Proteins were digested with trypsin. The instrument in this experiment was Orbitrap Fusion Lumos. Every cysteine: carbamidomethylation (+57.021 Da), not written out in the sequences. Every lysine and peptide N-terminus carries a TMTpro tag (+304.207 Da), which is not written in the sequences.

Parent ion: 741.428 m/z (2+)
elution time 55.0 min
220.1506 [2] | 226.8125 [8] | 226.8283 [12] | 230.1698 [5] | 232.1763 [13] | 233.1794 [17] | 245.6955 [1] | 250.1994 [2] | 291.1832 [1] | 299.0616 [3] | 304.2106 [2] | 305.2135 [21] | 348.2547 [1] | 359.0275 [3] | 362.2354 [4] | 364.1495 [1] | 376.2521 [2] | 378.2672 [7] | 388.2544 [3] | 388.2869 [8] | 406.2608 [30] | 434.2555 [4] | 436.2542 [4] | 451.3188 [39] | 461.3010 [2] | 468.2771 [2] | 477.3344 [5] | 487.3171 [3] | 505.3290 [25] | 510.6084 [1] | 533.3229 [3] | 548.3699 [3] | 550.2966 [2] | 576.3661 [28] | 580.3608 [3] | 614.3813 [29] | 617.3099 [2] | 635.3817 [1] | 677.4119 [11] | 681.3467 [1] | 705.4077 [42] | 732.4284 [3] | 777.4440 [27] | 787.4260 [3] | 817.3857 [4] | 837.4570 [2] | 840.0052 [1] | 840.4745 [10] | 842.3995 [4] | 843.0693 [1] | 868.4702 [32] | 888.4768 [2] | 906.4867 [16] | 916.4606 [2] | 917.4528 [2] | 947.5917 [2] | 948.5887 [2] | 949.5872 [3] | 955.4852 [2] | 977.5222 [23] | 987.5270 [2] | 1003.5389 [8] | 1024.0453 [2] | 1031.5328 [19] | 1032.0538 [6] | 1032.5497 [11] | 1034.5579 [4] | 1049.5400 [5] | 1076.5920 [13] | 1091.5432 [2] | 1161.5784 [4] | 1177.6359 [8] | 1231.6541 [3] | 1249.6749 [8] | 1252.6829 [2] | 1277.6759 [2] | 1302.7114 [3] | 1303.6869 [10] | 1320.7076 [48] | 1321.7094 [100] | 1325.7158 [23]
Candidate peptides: {"TVAEYYK": "high"}
Formula: C57[13C]14H110N10[15N]4O19
Calculated monoisotopic mass: 1480.8423 Da
Matched intensity: 50%
Cleavages seen: 6 of 6
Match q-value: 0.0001
Residues the ladder does not order: none
Matched peaks: 305.2135 intact tag, 364.1495 internal AEY, 378.2672 a1+, 406.2608 b1+, 451.3188 y1+, 477.3344 a2+, 487.3171 b2-H2O+, 505.3290 b2+, 548.3699 a3+, 576.3661 b3+, 614.3813 y2+, 677.4119 a4+, 705.4077 b4+, 777.4440 y3+, 840.4745 a5+, 868.4702 b5+, 888.4768 y4-H2O+, 906.4867 y4+, 977.5222 y5+, 1003.5389 a6+, 1031.5328 b6+, 1076.5920 y6+